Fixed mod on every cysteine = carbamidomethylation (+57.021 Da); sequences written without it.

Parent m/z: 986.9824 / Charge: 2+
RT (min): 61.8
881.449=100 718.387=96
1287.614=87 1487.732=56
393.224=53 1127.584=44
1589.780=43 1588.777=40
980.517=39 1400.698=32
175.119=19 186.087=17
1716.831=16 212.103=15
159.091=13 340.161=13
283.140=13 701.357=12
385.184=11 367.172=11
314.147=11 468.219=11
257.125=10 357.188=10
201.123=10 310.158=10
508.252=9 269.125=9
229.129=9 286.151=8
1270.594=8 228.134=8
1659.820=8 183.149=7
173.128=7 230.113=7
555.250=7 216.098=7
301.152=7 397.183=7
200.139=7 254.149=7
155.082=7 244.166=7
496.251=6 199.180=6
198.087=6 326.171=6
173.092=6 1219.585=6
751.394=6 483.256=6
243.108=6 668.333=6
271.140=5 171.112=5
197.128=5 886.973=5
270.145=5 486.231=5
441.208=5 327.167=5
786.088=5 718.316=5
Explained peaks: 175.12 y1, 393.22 y3, 508.25 y4, 718.39 y6, 881.45 y7, 980.52 y8, 1127.58 y9, 1287.61 y10, 1400.70 y11, 1487.73 y12, 1588.78 y13, 1659.82 y14, 1716.83 y15, 186.09 b3, 257.13 b4, 314.15 b5, 385.18 b6, 486.23 b7, 229.13 y2-17, 701.36 y6-17, 1270.59 y10-17, 367.17 b6-18, 468.22 b7-18, 555.25 b8-18, 668.33 b9-18, 286.15 a5, 357.19 a6, 155.08 int. AT-18, 173.09 int. AT, 173.13 int. SL-28, 201.12 int. SL, 212.10 int. GAT-18, 230.11 int. GAT, 271.14 int. AAGA, 301.15 int. AGAT, 326.17 int. PLD, 1589.78 y13 13C
Ranking:
#1 GGAAGATSLCFVYPLDFAR (0.99)
Elemental formula: C89H133N23O26S
Monoisotopic mass: 1971.9513 Da
Cleavages seen: 14 of 18
Termini: one end was not made by the enzyme

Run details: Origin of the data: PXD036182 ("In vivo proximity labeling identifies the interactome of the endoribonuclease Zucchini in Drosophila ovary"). The specimen is from Drosophila melanogaster. Conditions of this sample: material: ovary; genotype: transgenic Zucchini-TurboID; treatment: bait: Zucchini-TurboID; extract: streptavidin-enriched biotinylated peptides. Proteins were cut into peptides with trypsin. Measured on Orbitrap Eclipse (HCD).